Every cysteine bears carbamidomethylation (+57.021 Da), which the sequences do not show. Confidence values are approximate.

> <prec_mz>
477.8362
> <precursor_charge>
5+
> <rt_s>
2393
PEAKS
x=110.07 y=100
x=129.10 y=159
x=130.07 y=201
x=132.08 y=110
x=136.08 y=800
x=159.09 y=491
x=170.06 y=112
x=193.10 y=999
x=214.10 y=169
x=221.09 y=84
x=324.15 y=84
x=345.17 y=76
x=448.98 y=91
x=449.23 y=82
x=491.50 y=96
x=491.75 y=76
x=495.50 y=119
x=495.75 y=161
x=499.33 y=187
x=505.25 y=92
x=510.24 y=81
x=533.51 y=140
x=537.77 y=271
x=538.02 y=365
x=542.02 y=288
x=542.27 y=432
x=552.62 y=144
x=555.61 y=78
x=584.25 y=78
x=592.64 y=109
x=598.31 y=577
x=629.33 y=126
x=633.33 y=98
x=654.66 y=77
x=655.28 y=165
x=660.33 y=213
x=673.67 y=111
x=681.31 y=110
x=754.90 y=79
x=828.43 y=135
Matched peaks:
mz,ion
499.33,y4
633.33,y10^2
754.90,y12^2 +KD
828.43,y13^2 +F
552.62,y13^3
598.31,y14^3 +H
660.33,y15^3 +W
221.09,b2 +GY
129.10,y1-H2O
193.10,a2
324.15,int. WH
110.07,H immonium
136.08,Y immonium
159.09,W immonium
ID: GYWWHFKDHEEQDKVRPK (0.90)
PTMs: none | Molecular formula: C111H153N31O29 | Monoisotopic mass: 2384.1450 Da | Precursor mass error: -0.2 ppm | Matched intensity: 52% | Backbone bonds with an ion: 7 of 17 | Protein's organism: Homo sapiens | Observed mass: 2384.145 Da

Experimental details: Sample source (organism): Homo sapiens. The digesting enzyme was trypsin. Spectra were acquired by HCD fragmentation.